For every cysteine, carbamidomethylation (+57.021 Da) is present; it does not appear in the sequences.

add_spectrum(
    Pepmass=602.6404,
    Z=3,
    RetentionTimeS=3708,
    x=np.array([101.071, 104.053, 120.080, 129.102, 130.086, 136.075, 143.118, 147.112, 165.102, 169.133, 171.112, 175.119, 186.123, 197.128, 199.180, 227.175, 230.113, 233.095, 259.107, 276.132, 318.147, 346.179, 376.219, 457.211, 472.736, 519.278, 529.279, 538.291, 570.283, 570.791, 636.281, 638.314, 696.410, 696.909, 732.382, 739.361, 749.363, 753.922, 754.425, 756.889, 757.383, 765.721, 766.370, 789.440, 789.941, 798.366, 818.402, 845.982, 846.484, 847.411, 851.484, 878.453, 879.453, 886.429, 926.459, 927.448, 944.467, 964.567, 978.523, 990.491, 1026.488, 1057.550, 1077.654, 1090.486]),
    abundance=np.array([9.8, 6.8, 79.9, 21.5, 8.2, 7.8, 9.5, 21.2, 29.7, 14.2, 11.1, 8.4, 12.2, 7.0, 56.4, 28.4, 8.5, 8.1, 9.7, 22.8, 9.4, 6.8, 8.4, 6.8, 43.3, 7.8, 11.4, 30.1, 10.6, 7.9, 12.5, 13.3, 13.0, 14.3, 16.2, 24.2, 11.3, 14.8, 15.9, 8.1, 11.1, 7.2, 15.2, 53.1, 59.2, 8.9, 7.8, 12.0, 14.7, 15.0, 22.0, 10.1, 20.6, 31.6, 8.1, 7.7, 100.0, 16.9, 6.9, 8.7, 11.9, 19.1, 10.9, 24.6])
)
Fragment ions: 101.07 (imm(Q)), 104.05 (imm(M)), 120.08 (imm(F)), 129.10 (y(1)-H2O), 130.09 (y(1)-NH3), 147.11 (y(1)), 259.11 (b(2)-NH3), 276.13 (b(2)), 346.18 (TMI internal), 472.74 (y(8)²⁺), 519.28 (y(4)), 529.28 (y(9)²⁺), 636.28 (b(5)), 732.38 (y(6)), 749.36 (b(6)), 847.41 (y(7)), 926.46 (y(8)-H2O), 927.45 (y(8)-NH3), 944.47 (y(8)), 1057.55 (y(9))
Peptide candidates:
1. FQQTMILPDNVDKEK, 0.99
Chemical formula: C79H128N20O26S; Explained intensity: 38%; Bond coverage: 8 of 14; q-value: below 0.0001; Precursor neutral mass: 1804.899 Da; Order taken from the database: F1-Q2, Q3-M5, N10-V11, D12-E14

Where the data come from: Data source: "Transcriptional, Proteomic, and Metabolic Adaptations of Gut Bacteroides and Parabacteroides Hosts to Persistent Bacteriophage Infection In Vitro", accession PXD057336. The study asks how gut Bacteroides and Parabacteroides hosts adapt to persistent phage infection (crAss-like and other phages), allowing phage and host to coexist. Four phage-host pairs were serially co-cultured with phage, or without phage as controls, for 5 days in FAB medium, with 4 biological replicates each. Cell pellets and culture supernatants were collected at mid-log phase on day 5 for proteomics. Digestion of the proteins employed trypsin. Instrument: Orbitrap Exploris 480; fragmentation: HCD.